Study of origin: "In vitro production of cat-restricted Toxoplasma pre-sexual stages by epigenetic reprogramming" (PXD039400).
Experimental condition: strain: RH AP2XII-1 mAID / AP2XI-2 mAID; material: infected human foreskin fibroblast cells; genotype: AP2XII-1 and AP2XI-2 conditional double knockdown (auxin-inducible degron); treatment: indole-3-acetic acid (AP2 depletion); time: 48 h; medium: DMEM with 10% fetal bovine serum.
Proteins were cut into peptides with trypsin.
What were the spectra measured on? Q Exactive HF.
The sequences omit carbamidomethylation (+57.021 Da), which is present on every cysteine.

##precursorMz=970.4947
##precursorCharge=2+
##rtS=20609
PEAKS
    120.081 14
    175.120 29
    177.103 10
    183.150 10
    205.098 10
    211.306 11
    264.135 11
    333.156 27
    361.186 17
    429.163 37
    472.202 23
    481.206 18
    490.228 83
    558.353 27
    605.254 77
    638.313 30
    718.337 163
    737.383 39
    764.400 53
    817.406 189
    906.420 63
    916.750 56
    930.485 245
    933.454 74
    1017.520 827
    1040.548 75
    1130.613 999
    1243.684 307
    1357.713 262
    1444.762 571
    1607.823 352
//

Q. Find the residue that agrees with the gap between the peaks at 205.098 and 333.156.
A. The gap amounts to 128.058; the matching residue is glutamine (Q) at residue mass 128.059.

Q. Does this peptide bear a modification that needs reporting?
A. No, nothing to report.

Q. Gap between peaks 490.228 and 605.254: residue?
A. Gap: 115.026 | Match: aspartate (D) | Residue mass: 115.027

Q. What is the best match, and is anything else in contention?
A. GFQYSNLLSLVIDEADR
ID confidence: 0.99

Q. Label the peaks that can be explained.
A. imm. F = 120.081, y1+ = 175.120, a2+ = 177.103, b2+ = 205.098, b3+ = 333.156, y3+ = 361.186, y4+ = 490.228, y5+ = 605.254, y6+ = 718.337, y7+ = 817.406, b8-NH3+ = 906.420, y8+ = 930.485, y16-NH3++ = 933.454, y9+ = 1017.520, y10+ = 1130.613, y11+ = 1243.684, y12+ = 1357.713, y13+ = 1444.762, y14+ = 1607.823